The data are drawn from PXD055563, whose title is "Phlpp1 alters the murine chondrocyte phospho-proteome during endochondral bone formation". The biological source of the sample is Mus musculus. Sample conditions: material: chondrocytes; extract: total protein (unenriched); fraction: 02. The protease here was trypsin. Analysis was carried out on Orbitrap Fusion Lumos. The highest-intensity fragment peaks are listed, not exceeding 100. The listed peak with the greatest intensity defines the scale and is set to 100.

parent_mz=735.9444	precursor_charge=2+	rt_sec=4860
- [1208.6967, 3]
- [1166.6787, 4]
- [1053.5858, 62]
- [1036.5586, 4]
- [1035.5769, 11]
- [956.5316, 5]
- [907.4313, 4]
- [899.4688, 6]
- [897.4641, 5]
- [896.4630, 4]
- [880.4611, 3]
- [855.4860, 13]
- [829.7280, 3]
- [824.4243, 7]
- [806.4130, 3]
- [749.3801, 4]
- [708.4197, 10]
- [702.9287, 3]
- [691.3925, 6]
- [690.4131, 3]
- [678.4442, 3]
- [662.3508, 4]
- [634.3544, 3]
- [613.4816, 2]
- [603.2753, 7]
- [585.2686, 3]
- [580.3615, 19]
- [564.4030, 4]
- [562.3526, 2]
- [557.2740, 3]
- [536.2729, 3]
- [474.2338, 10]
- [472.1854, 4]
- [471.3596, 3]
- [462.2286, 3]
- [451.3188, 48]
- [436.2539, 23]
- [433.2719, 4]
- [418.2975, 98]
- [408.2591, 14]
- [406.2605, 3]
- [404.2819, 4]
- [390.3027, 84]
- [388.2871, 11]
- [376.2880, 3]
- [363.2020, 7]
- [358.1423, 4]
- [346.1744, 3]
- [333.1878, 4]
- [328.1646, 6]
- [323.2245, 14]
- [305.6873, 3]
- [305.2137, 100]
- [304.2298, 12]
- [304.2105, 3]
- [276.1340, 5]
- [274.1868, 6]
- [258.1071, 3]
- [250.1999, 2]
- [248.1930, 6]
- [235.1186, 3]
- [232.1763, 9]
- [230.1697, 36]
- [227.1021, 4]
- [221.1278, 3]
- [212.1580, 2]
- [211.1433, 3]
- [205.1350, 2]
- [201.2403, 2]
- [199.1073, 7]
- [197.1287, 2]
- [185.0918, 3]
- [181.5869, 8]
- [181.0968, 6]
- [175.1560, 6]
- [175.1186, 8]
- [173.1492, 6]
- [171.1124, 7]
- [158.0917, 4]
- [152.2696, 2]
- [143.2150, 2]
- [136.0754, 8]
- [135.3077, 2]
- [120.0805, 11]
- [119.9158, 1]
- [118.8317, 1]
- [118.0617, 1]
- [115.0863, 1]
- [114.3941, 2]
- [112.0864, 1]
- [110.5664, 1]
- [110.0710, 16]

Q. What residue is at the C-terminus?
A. Lysine, K.

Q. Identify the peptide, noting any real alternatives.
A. (+304.21)-IPTFQEK(+304.21) (very strong)

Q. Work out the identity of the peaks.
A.
120.0805 F immonium
171.1124 int PT-CO
181.0968 int PT-H2O
199.1073 int PT
258.1071 int QE
276.1340 int FQ
305.2137 whole tag
328.1646 int PTF-H2O
346.1744 int PTF
390.3027 a1
418.2975 b1
451.3188 y1
474.2338 int PTFQ
562.3526 y2-H2O
580.3615 y2
603.2753 int PTFQE
690.4131 y3-H2O
691.3925 y3-NH3
708.4197 y3
855.4860 y4
956.5316 y5
1035.5769 y6-H2O
1036.5586 y6-NH3
1053.5858 y6

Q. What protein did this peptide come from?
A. DBH-like monooxygenase protein 1 (Moxd1, Q9CXI3), residues 210 to 216.